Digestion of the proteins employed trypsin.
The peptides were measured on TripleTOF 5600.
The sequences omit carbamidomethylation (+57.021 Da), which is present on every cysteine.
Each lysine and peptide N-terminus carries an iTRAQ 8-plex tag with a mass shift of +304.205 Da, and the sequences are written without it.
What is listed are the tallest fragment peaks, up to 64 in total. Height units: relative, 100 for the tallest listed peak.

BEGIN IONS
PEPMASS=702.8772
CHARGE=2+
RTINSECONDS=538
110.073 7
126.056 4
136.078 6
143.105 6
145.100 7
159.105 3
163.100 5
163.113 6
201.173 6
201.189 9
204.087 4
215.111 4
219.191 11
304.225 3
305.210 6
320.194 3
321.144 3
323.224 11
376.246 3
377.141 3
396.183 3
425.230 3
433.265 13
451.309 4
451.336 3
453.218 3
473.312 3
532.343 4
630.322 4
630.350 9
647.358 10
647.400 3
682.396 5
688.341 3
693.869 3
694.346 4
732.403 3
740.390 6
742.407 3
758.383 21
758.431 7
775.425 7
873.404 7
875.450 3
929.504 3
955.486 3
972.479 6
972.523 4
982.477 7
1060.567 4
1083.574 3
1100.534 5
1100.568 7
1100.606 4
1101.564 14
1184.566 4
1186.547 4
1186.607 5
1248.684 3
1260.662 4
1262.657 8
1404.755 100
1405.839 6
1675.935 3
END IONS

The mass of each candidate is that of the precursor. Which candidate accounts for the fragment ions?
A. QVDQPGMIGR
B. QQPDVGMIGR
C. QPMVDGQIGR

QVDQPGMIGR, choice A. How many b and y ions match? 8 for A, 3 for B and 3 for C.

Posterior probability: 0.98
Assigned peaks: 215.11 = y2-NH3 | 305.21 = tag ion | 433.27 = b1 | 532.34 = b2 | 630.35 = y6 | 647.36 = b3 | 693.87 = prec-H2O²⁺ | 758.38 = y7 | 775.43 = b4 | 873.40 = y8 | 929.50 = b6 | 972.48 = y9 | 1404.76 = prec